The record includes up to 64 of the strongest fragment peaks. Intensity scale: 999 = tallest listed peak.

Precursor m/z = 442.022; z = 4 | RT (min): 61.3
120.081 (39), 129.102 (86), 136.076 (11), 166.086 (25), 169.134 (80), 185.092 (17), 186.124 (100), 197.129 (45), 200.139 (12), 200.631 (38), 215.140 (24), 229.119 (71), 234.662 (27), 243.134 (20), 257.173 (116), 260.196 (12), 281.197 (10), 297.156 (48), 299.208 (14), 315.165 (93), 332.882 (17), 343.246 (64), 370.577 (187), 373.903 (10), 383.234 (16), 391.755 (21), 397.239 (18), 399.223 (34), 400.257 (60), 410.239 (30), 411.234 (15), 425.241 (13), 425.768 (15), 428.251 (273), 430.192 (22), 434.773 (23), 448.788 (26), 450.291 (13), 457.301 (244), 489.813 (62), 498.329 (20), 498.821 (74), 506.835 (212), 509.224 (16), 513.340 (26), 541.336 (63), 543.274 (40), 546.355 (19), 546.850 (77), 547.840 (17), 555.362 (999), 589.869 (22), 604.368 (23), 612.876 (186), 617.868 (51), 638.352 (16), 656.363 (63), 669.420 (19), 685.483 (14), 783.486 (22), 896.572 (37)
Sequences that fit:
  GKEIIDPVLDRIRKL - secure, 99%
PTMs: none | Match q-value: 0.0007 | Source protein: Tubulin alpha-4A chain (TUBA4A, P68366) | Organism: Homo sapiens | Order not shown by the fragments: G1-K2, L9-D10, R11-R13, K14-L15
Identified fragments: 169.134: PV-CO internal | 186.124: b(2) | 197.129: PV internal | 200.139: y(3)-NH3^2 | 215.140: EI-CO internal | 229.119: ID internal | 243.134: EI internal | 260.196: y(2) | 297.156: b(3)-H2O | 315.165: b(3) | 343.246: y(5)^2 | 370.577: y(9)^3 | 391.755: y(6)-H2O^2 | 400.257: a(4) | 410.239: b(4)-H2O | 425.241: IDPV internal | 428.251: b(4) | 448.788: y(7)-NH3^2 | 457.301: y(7)^2 | 506.835: y(8)^2 | 513.340: a(5) | 541.336: b(5) | 546.355: y(9)-H2O^2 | 546.850: y(9)-NH3^2 | 555.362: y(9)^2 | 612.876: y(10)^2 | 638.352: b(6)-H2O | 656.363: b(6) | 669.420: y(11)^2 | 685.483: y(5) | 783.486: y(6)-NH3 | 896.572: y(7)-NH3

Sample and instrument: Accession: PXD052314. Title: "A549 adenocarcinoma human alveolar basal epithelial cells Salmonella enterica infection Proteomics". The study's record names Escherichia coli and Homo sapiens. Sample conditions: strain: A549; material: cells. A protease was not used on the sample before the peptides were measured. The fragmentation method was HCD, and the measurements were made on Orbitrap Exploris 480.